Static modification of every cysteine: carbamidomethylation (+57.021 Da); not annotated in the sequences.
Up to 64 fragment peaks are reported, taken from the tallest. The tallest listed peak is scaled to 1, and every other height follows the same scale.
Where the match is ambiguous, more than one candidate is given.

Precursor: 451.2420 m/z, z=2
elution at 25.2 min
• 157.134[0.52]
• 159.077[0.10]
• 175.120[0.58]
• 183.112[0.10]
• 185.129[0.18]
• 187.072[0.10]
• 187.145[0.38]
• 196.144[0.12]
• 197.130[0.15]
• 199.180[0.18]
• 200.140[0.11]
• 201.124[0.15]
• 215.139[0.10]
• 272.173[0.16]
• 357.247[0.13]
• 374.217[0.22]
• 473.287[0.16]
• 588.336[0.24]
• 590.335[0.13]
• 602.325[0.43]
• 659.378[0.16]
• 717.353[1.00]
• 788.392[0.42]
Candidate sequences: {"LADEVAQR": "almost certain, 99%"}
Modified residues: none
Monoisotopic mass: 900.4665 Da
Precursor error: +3.3 ppm
Cleavages seen: 6 of 7
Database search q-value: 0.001
Source protein: Uncharacterized protein (THAPSDRAFT_22940, B8C406)
Residues whose order the peaks leave open: A6-Q7
Fragment annotation: {"a2": 157.134, "internal AD-CO": 159.077, "y1": 175.120, "b2": 185.129, "internal AD": 187.072, "y3": 374.217, "y4": 473.287, "y5": 602.325, "y6": 717.353, "y7": 788.392}

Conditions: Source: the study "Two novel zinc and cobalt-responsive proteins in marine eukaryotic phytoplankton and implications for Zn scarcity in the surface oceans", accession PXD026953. Experimental condition: organism: Thalassiosira pseudonana; strain: CCMP1335; material: whole cells; treatment: cobalt added (no zinc); time: log phase; medium: EDTA-buffered trace metal seawater medium. The peptides result from digestion with trypsin. Instrument for these spectra: Q Exactive.